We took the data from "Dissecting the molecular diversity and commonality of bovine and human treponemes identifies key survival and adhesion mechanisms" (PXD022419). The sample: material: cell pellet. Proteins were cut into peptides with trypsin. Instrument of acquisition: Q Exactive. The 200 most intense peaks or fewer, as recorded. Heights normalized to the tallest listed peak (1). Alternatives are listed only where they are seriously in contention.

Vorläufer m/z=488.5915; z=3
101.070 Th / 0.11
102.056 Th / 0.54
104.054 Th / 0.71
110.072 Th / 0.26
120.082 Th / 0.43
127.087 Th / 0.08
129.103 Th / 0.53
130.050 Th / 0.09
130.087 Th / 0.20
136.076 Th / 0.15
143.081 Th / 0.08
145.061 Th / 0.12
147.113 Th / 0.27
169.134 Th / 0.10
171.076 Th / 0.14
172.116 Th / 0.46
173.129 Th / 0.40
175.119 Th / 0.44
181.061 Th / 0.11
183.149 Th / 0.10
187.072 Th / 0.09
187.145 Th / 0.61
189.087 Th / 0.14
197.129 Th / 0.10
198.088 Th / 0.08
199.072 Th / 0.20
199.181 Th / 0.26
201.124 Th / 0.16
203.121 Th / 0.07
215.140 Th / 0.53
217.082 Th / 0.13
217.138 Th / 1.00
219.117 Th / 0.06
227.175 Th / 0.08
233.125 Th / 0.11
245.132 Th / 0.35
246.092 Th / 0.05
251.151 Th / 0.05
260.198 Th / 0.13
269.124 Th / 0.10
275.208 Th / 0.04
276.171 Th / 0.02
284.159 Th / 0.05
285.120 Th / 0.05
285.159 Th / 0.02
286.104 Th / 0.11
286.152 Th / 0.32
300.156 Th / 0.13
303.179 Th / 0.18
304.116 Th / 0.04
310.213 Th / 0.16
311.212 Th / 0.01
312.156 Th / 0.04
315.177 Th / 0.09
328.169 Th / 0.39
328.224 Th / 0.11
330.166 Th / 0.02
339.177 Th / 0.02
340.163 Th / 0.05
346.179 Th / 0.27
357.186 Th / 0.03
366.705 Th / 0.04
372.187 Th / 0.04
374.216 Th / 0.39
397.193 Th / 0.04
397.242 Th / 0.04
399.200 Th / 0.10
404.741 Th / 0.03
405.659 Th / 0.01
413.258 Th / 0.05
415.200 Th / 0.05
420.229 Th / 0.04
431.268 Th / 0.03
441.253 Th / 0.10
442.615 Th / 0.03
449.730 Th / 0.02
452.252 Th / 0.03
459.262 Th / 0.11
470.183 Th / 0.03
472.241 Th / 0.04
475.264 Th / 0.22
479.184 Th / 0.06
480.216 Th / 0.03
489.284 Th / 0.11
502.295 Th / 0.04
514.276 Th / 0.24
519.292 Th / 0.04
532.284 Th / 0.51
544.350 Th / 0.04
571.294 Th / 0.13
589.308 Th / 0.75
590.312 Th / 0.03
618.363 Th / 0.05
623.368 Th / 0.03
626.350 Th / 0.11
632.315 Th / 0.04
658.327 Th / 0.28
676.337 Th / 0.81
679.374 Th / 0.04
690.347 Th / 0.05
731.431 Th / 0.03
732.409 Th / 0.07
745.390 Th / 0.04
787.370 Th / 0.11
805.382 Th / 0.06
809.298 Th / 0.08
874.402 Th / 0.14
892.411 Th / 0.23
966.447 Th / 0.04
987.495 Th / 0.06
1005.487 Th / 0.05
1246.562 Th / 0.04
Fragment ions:
101.070,immonium Q
102.056,immonium E
104.054,immonium M
145.061,int. SG
173.129,int. LS-CO
175.119,y1
187.145,int. LT-CO
189.087,int. SE-CO
197.129,int. LT-H2O
199.072,int. SE-H2O
199.181,int. LL-CO
201.124,int. LS
215.140,int. LT
217.082,int. SE
217.138,a2
227.175,int. LL
245.132,b2
286.104,int. SES-H2O
286.152,y2-NH3
303.179,y2
304.116,int. SES
310.213,int. LTL-H2O
312.156,int. LSE-H2O
328.169,b3-H2O
328.224,int. LTL
330.166,int. LSE
346.179,b3
357.186,y3-NH3
374.216,y3
431.268,a4
441.253,b4-H2O
459.262,b4
475.264,y4
514.276,y5-H2O
532.284,y5
571.294,y6-H2O
589.308,y6
590.312,y6 M+1
658.327,y7-H2O
676.337,y7
787.370,y8-H2O
805.382,y8
874.402,y9-H2O
892.411,y9
987.495,y10-H2O
1005.487,y10
Plausible peptides: {"MLTLLSESGGTAQR": "confident"}
Mods: none
Formula: C60H106N18O22S
Explained intensity: 67%
Cleavages seen: 12 of 13
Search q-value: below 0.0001
Protein match: Oligopeptidase F (pepF, A0A0B7GXV6)
Position in protein: 167-180
Order not fixed by the main ion series: M1-L2